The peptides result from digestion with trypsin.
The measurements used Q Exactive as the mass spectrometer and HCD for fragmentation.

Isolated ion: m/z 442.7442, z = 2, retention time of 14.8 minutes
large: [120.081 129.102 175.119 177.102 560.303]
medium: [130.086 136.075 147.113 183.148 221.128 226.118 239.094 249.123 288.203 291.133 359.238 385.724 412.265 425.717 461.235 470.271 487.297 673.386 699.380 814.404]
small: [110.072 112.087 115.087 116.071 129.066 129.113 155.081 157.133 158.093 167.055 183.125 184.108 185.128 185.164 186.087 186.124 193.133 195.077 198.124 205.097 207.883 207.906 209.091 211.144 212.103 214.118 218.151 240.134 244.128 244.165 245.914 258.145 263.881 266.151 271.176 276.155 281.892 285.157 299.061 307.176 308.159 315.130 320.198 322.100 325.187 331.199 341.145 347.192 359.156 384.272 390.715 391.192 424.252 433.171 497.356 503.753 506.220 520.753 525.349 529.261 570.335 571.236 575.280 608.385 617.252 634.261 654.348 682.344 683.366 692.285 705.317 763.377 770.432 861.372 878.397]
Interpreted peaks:
129.102 → y(1)-H2O
130.086 → y(1)-NH3
147.113 → y(1)
184.108 → a(2)
195.077 → b(2)-NH3
212.103 → b(2)
258.145 → y(2)-H2O
276.155 → y(2)
285.157 → int(VNA)
307.176 → b(3)-H2O
308.159 → b(3)-NH3
315.130 → int(NAE)
325.187 → b(3)
347.192 → y(3)
385.724 → y(7)++
424.252 → b(4)
461.235 → y(4)
560.303 → y(5)
673.386 → y(6)
770.432 → y(7)
Best match: NPLVNAEK
Confidence in the match: almost certain, 99%
Molecular formula: C38H65N11O13
Calculated monoisotopic mass: 883.4763 Da
Mass error: -2.8 ppm
Matched intensity: 27%
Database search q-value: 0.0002
Stretches of unproven order: none